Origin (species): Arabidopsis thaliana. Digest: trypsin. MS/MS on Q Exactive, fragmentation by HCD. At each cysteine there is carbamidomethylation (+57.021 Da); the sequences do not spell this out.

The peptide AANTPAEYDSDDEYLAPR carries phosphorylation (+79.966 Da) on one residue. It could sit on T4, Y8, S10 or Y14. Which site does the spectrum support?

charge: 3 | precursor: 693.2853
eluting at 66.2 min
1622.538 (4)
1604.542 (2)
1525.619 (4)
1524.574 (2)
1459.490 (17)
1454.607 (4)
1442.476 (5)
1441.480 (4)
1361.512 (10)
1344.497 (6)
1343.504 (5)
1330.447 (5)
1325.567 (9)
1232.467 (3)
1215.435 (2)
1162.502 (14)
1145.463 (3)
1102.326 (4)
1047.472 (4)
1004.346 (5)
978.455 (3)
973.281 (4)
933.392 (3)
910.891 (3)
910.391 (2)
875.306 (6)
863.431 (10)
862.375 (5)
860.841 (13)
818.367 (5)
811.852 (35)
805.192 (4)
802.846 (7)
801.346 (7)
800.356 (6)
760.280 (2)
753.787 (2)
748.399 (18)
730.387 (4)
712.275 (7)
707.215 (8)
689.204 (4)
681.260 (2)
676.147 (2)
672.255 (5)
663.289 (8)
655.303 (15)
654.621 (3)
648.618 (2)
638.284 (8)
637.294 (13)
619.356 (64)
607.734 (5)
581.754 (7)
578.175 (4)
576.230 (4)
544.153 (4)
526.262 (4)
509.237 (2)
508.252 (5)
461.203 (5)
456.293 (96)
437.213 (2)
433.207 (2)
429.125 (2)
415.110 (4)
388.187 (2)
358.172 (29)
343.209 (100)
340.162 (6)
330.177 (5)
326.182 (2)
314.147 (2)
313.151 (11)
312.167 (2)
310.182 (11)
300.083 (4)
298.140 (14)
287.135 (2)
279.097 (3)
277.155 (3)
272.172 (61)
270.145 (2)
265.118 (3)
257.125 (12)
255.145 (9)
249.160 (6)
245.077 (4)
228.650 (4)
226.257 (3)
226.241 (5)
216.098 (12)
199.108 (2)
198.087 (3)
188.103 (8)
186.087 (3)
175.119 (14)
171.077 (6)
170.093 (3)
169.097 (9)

The site turns out to be S10: AANTPAEYDS(+79.97)DDEYLAPR. Ion(s) b8 at 818.367 and b9 at 933.392: match for S10, no match for Y8. What is seen for y5 at 619.356, y6 at 748.399 and b13 at 1459.490 fits S10 and does not fit Y14. Evidence: b4 at 358.172, b7 at 655.303 and y14^2 at 860.841. Fits S10. Does not fit T4.

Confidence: high
Interpreted peaks:
- 169.10: int PA
- 175.12: y1
- 186.09: int AN
- 188.10: int NT-CO
- 198.09: int NT-H2O
- 199.11: int TP
- 216.10: int NT
- 228.65: y4^2
- 245.08: int DE
- 249.16: int YL-CO
- 255.15: y2-NH3
- 257.13: b3
- 270.15: int TPA
- 272.17: y2
- 277.16: int YL
- 279.10: int YD
- 287.14: int ANT
- 298.14: int PAE
- 310.18: y5^2
- 313.15: int NTP
- 326.18: y3-NH3
- 330.18: a4
- 340.16: b4-H2O
- 343.21: y3
- 358.17: b4
- 437.21: b5-H2O
- 456.29: y4
- 461.20: int PAEY
- 508.25: b6-H2O
- 509.24: b6-NH3
- 526.26: b6
- 576.23: int PAEYD
- 581.75: y10-H3PO4^2
- 619.36: y5
- 637.29: b7-H2O
- 638.28: b7-NH3
- 655.30: b7
- 663.29: y11-H3PO4^2
- 712.28: y11^2
- 730.39: y6-H2O
- 748.40: y6
- 800.36: b8-H2O
- 801.35: b8-NH3
- 811.85: y14-H3PO4^2
- 818.37: b8
- 860.84: y14^2
- 862.38: y15-H3PO4^2
- 863.43: y7
- 933.39: b9
- 978.46: y8
- 1047.47: y9-H3PO4
- 1162.50: y10-H3PO4
- 1232.47: b12-H3PO4
- 1325.57: y11-H3PO4
- 1330.45: b12
- 1361.51: b13-H3PO4
- 1441.48: b13-H2O
- 1442.48: b13-NH3
- 1454.61: y12-H3PO4
- 1459.49: b13
- 1524.57: b14-H3PO4
- 1604.54: b14-H2O